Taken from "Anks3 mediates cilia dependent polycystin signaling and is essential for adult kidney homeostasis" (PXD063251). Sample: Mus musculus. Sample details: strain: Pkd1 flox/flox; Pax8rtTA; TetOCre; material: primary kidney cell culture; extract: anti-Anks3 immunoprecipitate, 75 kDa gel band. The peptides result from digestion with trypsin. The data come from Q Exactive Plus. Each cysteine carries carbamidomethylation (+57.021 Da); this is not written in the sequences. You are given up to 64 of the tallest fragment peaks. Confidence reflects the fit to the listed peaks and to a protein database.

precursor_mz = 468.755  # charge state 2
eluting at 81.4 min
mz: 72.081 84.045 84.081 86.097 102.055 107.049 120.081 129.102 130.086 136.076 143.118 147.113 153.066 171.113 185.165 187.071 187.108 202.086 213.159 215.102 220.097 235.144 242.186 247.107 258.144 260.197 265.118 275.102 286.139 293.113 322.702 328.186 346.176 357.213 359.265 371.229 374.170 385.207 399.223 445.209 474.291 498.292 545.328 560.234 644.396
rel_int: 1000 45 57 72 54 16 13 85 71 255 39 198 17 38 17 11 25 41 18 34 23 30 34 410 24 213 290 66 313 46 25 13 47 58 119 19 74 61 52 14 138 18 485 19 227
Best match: EYVADVLK
Confidence: 0.99
Modifications: none
Matched intensity: 85%
Cleavages seen: 6 of 7
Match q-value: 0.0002
Species: Mus musculus
Precursor neutral mass: 935.495 Da
Stretches of unproven order: E1-Y2
Peaks accounted for: y1 = 147.11, y2 = 260.20, y3 = 359.27, y4 = 474.29, y5 = 545.33, y6 = 644.40, y6^2 = 322.70, b2 = 293.11, y1-18 = 129.10, y1-17 = 130.09, y2-18 = 242.19, b2-18 = 275.10, b3-18 = 374.17, b4-18 = 445.21, b5-18 = 560.23, a1 = 102.06, a2 = 265.12, int(VA-28) = 143.12, int(VA) = 171.11, int(VL-28) = 185.17, int(AD) = 187.07, int(DV-28) = 187.11, int(VL) = 213.16, int(DV) = 215.10, int(VAD) = 286.14, int(DVL) = 328.19, int(VADV) = 385.21, int(ADVL) = 399.22, immonium V = 72.08, immonium E-18 = 84.05, immonium K-17 = 84.08, immonium L/I = 86.10, immonium Y = 136.08